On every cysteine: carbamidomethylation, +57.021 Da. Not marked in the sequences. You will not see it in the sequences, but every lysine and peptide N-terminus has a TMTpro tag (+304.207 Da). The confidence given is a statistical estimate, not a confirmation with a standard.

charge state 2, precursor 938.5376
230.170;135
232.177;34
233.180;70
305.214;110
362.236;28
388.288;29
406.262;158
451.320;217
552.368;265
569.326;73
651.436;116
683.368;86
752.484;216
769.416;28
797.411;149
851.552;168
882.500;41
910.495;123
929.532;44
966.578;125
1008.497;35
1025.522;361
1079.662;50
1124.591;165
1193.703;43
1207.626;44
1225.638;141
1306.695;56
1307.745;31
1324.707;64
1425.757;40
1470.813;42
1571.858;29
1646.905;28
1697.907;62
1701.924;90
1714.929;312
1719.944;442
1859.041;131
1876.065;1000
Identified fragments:
- whole tag, 305.214
- b1, 406.262
- y1, 451.320
- y2, 552.368
- b2, 569.326
- y3, 651.436
- b3, 683.368
- y4, 752.484
- a4, 769.416
- b4, 797.411
- y5, 851.552
- a5, 882.500
- b5, 910.495
- prec-H2O 2+, 929.532
- y6, 966.578
- b6-NH3, 1008.497
- b6, 1025.522
- y7, 1079.662
- b7, 1124.591
- y8, 1193.703
- b8-H2O, 1207.626
- b8, 1225.638
- b9-H2O, 1306.695
- y9, 1307.745
- b9, 1324.707
- b10, 1425.757
- y10, 1470.813
- prec, 1876.065
Sequences that fit:
#1 TYNNLDVTVTK	0.99
Molecular formula: C71[13C]14H140N16[15N]4O26 | Monoisotopic mass: 1875.0599 Da | Precursor mass error: +0.4 ppm | Bond coverage: 10 of 10 | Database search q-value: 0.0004

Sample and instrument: Material from Python bivittatus was analysed. Sample details: material: heart ventricle tissue; mixed: pooled feeding timepoints (TMT multiplex). The peptides come from proteins digested with trypsin. The instrument used was Q Exactive HF-X. Fragment peaks have been charge-reduced to 1+ wherever their charge could be determined.